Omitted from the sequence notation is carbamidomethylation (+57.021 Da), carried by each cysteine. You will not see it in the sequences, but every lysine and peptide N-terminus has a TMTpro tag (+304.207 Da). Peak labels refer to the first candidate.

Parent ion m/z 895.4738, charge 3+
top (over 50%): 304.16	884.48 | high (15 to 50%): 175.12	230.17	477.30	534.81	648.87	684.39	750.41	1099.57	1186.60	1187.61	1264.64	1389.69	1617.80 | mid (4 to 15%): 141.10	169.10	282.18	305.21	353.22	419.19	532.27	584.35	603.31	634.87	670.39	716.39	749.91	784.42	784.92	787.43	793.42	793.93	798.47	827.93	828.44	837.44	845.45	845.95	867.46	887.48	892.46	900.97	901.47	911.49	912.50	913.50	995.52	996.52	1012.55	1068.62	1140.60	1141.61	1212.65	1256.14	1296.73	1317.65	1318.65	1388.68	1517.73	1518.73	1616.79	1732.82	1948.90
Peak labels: 175.12: y1+ +R, 304.16: y2+ +E, 419.19: y3+ +D, 532.27: y4+ +L, 603.31: y5+ +A, 716.39: y6+ +L, 787.43: y7+ +A, 884.48: y8+ +P, 1012.55: y9+ +Q, 1099.57: y10+ +S, 1186.60: y11+ +S, 1317.65: y12+ +M, 1388.68: y13+ +A, 1517.73: y14+ +E, 1616.79: y15+ +V, 477.30: b3++ +KTD, 1068.62: b4+ +D, 534.81: b4++, 584.35: b5++ +V, 1296.73: b6+ +E, 648.87: b6++, 684.39: b7++ +A, 749.91: b8++ +M, 793.42: b9++ +S, 900.97: b11++ +SQ, 867.46: y8-NH3+, 995.52: y9-NH3+, 784.42: b9-H2O++, 827.93: b10-H2O++, 141.10: internal PA-CO, 169.10: internal PA, 282.18: internal PAL, 353.22: internal PALA, 305.21: intact tag, 750.41: b8++ 13C, 784.92: b9-H2O++ 13C, 793.93: b9++ 13C, 828.44: b10-H2O++ 13C, 901.47: b11++ 13C, 996.52: y9-NH3+ 13C, 1187.61: y11+ 13C, 1318.65: y12+ 13C, 1389.69: y13+ 13C, 1518.73: y14+ 13C
Hits:
1. KTDDVEAMSSQPALALDER - 99%
Mods: only the fixed ones; Calculated mass: 2683.3984 Da; Precursor error: +0.4 ppm; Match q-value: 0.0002; Protein: Microtubule-associated protein 1B (MAP1B, P46821); Location: 1477-1495; Taxon: Homo sapiens; Measured neutral mass: 2683.400 Da; Order taken from the database: K1-D3

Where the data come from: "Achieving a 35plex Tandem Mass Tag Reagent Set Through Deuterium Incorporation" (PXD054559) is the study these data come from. Sample from Homo sapiens. The sample: material: cells. The enzyme used for digestion was trypsin. Tandem mass spectra were obtained by HCD.